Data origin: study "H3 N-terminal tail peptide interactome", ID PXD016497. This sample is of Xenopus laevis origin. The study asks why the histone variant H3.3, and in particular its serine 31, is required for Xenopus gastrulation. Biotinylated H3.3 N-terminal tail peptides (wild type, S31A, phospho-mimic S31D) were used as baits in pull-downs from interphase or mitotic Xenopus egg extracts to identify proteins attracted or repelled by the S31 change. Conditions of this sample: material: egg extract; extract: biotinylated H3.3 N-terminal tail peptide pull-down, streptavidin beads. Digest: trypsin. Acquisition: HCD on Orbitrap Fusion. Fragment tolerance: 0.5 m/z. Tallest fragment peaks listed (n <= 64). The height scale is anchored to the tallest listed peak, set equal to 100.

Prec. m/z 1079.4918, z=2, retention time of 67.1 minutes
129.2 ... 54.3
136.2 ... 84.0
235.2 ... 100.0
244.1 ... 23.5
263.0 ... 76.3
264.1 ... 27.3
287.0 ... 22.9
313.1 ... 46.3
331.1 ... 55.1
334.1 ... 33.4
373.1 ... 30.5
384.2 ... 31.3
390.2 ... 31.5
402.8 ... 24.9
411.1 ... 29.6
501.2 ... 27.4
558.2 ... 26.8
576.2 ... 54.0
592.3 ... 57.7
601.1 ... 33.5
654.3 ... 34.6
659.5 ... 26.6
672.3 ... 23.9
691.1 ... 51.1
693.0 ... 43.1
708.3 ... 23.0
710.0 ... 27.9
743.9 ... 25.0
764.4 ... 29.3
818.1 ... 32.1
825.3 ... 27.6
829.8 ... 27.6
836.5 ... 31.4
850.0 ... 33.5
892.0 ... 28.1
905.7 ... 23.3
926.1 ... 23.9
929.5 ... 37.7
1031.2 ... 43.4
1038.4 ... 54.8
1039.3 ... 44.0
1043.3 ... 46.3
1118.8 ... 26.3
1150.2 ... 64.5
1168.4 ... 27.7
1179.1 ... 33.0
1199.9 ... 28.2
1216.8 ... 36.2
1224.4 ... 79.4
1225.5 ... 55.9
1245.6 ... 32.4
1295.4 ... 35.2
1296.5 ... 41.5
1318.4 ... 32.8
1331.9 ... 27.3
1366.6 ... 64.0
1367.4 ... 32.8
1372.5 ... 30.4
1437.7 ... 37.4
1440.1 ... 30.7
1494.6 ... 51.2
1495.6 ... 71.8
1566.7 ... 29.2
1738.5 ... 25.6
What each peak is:
390.2 y3
592.3 y5
691.1 y6
1038.4 y9
1224.4 y11
1295.4 y12
1366.6 y13
1437.7 y14
1494.6 y15
263.0 b2
334.1 b3
1566.7 b17
235.2 a2
764.4 a9
1039.3 y9 isotope
1225.5 y11 isotope
1367.4 y13 isotope
Peptide matches: {"YVASGDAGAAAGESLFVSN(+0.98)HAY": "highly likely, 95%"}
Mods: deamidation on N19
Precursor error: +1.8 ppm
Matched intensity: 34%
Backbone bonds with an ion: 11 of 21
Observed mass: 2156.969 Da
Stretches of unproven order: Y1-V2, S4-A7, G12-E13, S14-F16, S18-N19, H20-Y22